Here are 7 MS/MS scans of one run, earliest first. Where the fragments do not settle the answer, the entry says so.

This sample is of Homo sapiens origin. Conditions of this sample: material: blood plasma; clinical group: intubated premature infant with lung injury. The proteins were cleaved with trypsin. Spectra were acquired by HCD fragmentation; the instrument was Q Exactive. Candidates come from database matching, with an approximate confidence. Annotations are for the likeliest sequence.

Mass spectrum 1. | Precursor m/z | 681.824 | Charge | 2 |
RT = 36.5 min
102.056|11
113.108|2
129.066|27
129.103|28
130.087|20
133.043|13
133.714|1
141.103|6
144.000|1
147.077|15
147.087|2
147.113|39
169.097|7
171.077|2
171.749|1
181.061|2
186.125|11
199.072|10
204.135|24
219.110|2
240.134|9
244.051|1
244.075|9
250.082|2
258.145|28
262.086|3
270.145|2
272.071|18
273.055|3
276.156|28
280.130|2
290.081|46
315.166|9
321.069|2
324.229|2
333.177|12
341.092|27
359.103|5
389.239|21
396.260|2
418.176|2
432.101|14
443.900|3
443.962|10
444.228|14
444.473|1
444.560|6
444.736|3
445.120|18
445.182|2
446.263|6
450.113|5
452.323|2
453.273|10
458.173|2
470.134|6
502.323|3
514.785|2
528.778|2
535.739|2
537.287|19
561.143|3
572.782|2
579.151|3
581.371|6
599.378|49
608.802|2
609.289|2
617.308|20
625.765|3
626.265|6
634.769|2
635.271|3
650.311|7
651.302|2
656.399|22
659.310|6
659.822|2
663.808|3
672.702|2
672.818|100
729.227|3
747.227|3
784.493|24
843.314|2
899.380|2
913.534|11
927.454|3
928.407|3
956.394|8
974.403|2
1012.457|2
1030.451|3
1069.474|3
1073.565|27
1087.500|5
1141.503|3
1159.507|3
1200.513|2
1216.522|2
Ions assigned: y1 (147.113), y2 (276.156), y3 (389.239), y4 (502.323), y5 (599.378), y6 (784.493), y7 (913.534), y8 (1073.565), y8^2+ (537.287), y9^2+ (617.308), b2 (290.081), b3 (450.113), b4 (579.151), b7 (974.403), b8 (1087.500), b9 (1216.522), y1-H2O (129.103), y1-NH3 (130.087), y2-H2O (258.145), y5-H2O (581.371), y8-NH3^2+ (528.778), b2-H2O (272.071), b3-H2O (432.101), b4-H2O (561.143), b6-H2O (843.314), b7-H2O (956.394), b8-H2O (1069.474), b8-NH3^2+ (535.739), a1 (102.056), a2 (262.086), p-H2O^2+ (672.818), int EK(+57.02) (315.166), int C(+57.02)C(+57.02) (321.069), int PLL (324.229), int K(+57.02)PL (396.260), int PLLE (453.273), imm(C(cam)) (133.043)
Match: EC(+57.02)C(+57.02)EK(+57.02)PLLEK, 75%; alternatively other, 25%

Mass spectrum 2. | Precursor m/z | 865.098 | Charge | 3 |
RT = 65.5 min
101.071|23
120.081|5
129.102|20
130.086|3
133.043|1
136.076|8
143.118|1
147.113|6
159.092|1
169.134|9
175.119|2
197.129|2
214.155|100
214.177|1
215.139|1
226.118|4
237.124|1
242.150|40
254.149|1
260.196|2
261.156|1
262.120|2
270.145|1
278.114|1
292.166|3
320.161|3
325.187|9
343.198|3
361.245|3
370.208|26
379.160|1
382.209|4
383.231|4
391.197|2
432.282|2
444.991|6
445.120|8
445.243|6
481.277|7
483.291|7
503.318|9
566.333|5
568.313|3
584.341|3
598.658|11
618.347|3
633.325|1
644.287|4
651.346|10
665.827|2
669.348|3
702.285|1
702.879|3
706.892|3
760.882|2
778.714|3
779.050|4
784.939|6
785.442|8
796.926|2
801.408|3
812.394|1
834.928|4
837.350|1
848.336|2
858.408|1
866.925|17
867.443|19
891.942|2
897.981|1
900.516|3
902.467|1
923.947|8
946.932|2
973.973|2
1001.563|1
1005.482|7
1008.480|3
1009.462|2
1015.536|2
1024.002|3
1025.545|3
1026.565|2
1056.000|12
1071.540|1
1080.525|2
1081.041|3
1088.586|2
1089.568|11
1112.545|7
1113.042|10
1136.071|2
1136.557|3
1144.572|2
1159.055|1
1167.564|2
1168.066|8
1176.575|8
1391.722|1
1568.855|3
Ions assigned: y1 (147.113), y2 (260.196), y3 (361.245), y4 (432.282), y5 (503.318), y6 (618.347), y10 (1089.568), y13 (1391.722), y14^2+ (760.882), y16^2+ (866.925), y17^2+ (923.947), y18^2+ (1005.482), y19^2+ (1056.000), y20^2+ (1112.545), y21^2+ (1176.575), b2 (242.150), b3 (370.208), b4 (483.291), b5 (584.341), b15^2+ (858.408), y1-H2O (129.102), y1-NH3 (130.086), y16-CH4SO^2+ (834.928), y17-CH4SO^2+ (891.942), y19-CH4SO^2+ (1024.002), y21-CH4SO^2+ (1144.572), y21-NH3^2+ (1168.066), b5-H2O (566.333), a1 (101.071), a2 (214.155), int LT-H2O (197.129), int LT (215.139), int YN (278.114), int QLT-H2O (325.187), int QLT (343.198), int TYN (379.160), int PDESSK (644.287), imm(Y) (136.076), y20^2+ isotope (1113.042)
Match: (+57.02)-AIQLTYNPDESSKPNM(+15.99)IDAATLK, 70%; alternatively other, 30%

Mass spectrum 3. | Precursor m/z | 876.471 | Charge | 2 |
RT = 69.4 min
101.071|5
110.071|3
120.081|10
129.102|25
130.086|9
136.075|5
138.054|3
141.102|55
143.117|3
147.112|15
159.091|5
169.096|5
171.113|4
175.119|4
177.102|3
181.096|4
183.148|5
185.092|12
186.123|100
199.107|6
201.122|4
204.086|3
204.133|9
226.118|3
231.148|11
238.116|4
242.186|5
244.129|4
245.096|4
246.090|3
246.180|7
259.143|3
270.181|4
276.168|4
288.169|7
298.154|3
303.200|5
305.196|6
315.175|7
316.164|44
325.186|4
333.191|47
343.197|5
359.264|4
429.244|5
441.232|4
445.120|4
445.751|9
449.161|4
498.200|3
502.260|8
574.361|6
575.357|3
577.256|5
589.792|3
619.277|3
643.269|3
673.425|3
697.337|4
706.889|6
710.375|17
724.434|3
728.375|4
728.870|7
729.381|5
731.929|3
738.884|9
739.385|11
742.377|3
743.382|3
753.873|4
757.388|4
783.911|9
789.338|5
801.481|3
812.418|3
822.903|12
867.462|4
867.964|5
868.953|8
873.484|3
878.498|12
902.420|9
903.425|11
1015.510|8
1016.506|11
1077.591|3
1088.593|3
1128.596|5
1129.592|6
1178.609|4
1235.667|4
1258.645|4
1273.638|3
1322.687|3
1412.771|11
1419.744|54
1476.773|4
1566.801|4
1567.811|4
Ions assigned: y1 (147.112), y2 (246.180), y3 (359.264), y5 (574.361), y6 (673.425), y7 (801.481), y9 (1077.591), y11 (1235.667), y12 (1322.687), y13 (1419.744), y13^2+ (710.375), y14 (1566.801), y14^2+ (783.911), b1 (186.123), b2 (333.191), b10^2+ (589.792), b12^2+ (697.337), b13^2+ (753.873), y1-H2O (129.102), y1-NH3 (130.086), b2-NH3 (316.164), a2 (305.196), p-H2O^2+ (867.462), p-NH3^2+ (867.964), int PS (185.092), imm(Q) (101.071), imm(F) (120.081), y14 isotope (1567.811)
Match: (+57.02)-KFPSGTFEQVSQLVK, 65%; alternatively K(+57.02)FPSGTFEQVSQLVK, 25%
Positional isomers that this scan does not fully resolve.

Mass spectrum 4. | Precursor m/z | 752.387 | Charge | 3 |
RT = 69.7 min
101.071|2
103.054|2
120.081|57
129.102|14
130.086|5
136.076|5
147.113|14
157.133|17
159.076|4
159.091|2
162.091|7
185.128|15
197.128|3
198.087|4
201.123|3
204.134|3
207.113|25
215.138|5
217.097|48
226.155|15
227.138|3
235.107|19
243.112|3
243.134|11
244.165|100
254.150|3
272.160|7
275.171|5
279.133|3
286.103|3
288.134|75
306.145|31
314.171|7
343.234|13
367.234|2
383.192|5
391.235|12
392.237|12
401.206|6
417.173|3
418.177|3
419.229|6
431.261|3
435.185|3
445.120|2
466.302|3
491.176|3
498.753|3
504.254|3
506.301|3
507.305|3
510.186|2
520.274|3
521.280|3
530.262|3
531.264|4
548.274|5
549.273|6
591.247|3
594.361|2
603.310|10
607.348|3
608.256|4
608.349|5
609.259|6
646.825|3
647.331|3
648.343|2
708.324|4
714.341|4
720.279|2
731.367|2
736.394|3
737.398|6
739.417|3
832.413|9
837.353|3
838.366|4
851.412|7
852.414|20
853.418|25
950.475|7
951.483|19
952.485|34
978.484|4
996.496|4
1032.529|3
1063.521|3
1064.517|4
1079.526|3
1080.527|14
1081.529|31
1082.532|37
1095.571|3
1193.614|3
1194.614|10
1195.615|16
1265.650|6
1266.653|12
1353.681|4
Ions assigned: none
Match: no reliable match

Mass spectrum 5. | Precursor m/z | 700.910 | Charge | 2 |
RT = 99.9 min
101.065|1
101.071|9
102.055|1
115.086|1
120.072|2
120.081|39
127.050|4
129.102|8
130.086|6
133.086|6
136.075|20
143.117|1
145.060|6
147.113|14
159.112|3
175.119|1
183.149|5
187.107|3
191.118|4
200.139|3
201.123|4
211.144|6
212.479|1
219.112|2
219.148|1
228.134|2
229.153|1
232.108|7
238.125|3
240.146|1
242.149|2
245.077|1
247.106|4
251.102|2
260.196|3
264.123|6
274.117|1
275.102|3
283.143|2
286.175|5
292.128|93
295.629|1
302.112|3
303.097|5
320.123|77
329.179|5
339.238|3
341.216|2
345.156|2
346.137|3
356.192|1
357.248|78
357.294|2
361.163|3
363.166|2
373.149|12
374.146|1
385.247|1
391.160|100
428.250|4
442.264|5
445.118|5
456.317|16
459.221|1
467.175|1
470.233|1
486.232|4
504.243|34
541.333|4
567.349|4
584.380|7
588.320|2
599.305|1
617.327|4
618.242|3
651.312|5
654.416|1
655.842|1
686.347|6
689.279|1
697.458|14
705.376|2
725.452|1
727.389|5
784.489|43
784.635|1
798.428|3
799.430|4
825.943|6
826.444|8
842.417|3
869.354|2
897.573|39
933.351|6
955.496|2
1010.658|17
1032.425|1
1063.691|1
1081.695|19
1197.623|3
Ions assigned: y1 (147.113), y2 (260.196), y3 (357.248), y4 (456.317), y5 (584.380), y6 (697.458), y7 (784.489), y8 (897.573), y9 (1010.658), y10 (1081.695), b2 (320.123), b3 (391.160), b4 (504.243), b5 (617.327), y1-H2O (129.102), y1-NH3 (130.086), y3-H2O (339.238), y5-NH3 (567.349), y10-H2O (1063.691), b2-H2O (302.112), b3-H2O (373.149), b4-H2O (486.232), b6-H2O (686.347), b7-H2O (799.430), a1 (145.060), a2 (292.128), a3 (363.166), int PL-CO (183.149), int FA-CO (191.118), int QV-CO (200.139), int LS (201.123), int PL (211.144), int FA (219.112), int QV (228.134), int LQ (242.149), int SLQ (329.179), int LQV (341.216), int SLQV (428.250), int LSLQ (442.264), imm(Q) (101.071), imm(F) (120.081)
Match: D(+57.02)FALLSLQVPLK, 35%; alternatively (+57.02)-DFALLSLQVPLK, 30%; alternatively other, 35%
Positional isomers that this scan does not fully resolve.

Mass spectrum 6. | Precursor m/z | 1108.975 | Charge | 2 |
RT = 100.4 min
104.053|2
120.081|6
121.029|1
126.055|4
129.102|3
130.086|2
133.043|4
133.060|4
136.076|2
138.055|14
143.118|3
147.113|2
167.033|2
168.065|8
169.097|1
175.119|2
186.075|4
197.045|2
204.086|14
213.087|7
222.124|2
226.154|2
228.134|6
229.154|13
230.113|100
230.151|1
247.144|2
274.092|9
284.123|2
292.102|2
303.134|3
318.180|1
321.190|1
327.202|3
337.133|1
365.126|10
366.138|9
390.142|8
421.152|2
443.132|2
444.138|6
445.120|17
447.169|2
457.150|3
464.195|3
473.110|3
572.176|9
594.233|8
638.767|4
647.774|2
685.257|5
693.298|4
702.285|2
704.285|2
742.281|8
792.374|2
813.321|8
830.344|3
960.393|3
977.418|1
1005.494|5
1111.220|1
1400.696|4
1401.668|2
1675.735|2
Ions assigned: y1 (133.060), y2 (230.113), y3 (390.142), y4 (447.169), y5 (594.233), y6 (693.298), y7 (792.374), b5 (702.285), b7 (830.344), b8 (977.418), y2-NH3 (213.087), b3-NH3 (457.150), b4-NH3 (572.176), b5-NH3 (685.257), b6-NH3 (742.281), b7-NH3 (813.321), b8-NH3 (960.393), int VF (247.144), int FGC(+57.02) (365.126), int VFGC(+57.02) (464.195), imm(M) (104.053), imm(F) (120.081), imm(C(cam)) (133.043)
Match: (+57.02)-QC(+57.02)QDLGAFTESMVVFGC(+57.02)PN, 60%; alternatively other, 40%

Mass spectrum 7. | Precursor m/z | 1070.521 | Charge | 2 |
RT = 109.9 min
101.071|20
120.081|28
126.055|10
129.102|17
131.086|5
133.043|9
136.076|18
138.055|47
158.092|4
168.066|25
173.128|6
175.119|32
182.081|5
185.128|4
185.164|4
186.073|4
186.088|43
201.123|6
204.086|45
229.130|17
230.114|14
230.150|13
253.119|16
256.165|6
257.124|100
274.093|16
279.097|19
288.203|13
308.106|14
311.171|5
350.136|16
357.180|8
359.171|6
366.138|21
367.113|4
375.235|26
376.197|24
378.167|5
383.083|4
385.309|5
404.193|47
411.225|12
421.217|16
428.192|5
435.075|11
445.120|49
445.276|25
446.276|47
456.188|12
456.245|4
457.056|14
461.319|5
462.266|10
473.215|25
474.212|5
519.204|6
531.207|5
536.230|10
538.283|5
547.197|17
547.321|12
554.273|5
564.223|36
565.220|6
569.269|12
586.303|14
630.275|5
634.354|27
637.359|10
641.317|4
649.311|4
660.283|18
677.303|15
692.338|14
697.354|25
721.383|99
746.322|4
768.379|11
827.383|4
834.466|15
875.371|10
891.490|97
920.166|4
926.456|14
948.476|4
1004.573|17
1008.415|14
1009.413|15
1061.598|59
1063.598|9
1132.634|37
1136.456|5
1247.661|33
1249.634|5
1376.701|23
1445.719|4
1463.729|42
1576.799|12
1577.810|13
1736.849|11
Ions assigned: y1 (175.119), y2 (288.203), y3 (375.235), y4 (446.276), y5 (547.321), y6 (634.354), y7 (721.383), y8 (834.466), y9 (891.490), y10 (1004.573), y11 (1061.598), y12 (1132.634), y13 (1247.661), y14 (1376.701), y15 (1463.729), y17 (1736.849), b2 (186.088), b3 (257.124), b4 (404.193), b5 (564.223), b6 (677.303), b9 (1008.415), y15-H2O (1445.719), b7-H2O (746.322), b8-H2O (875.371), a1 (101.071), a2 (158.092), a3 (229.130), a4 (376.197), a5 (536.230), a6 (649.311), int LS-CO (173.128), int LS (201.123), int FC(+57.02) (308.106), imm(F) (120.081), imm(C(cam)) (133.043), b9 isotope (1009.413)
Match: (+57.02)-AGAFC(+57.02)LSEDAGLGISSTASLR, 70%; alternatively other, 30%